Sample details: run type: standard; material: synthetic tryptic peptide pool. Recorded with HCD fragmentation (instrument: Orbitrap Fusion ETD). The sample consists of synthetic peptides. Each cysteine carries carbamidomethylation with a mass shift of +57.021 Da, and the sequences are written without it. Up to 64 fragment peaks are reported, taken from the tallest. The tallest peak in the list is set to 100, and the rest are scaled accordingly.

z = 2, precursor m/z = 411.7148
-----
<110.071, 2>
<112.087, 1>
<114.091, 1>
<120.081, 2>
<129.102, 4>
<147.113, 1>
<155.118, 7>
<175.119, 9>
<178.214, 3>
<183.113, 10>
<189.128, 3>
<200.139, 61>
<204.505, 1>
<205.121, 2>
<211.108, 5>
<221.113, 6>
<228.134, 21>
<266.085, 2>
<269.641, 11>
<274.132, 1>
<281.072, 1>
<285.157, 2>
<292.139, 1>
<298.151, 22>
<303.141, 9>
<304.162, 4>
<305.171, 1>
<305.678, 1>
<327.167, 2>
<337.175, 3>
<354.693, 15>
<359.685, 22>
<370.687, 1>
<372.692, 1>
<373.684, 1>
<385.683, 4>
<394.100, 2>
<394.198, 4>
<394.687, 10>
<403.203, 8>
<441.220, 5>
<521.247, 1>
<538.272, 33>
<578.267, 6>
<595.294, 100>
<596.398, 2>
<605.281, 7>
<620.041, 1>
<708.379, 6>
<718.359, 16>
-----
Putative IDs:
1. NLGPHER (99%)
Mods: none
Theoretical neutral mass: 821.4144 Da
Backbone bonds with an ion: 6 of 6
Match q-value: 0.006
Neutral mass: 821.415 Da
Fragment matches:
110.07,immonium H
112.09,immonium R-NH3
175.12,y1+
200.14,a2+
211.11,b2-NH3+
228.13,b2+
269.64,y4++
285.16,b3+
292.14,internal GPH
298.15,y5++
304.16,y2+
354.69,y6++
403.20,precursor-NH3++
441.22,y3+
521.25,y4-NH3+
538.27,y4+
578.27,y5-NH3+
595.29,y5+
708.38,y6+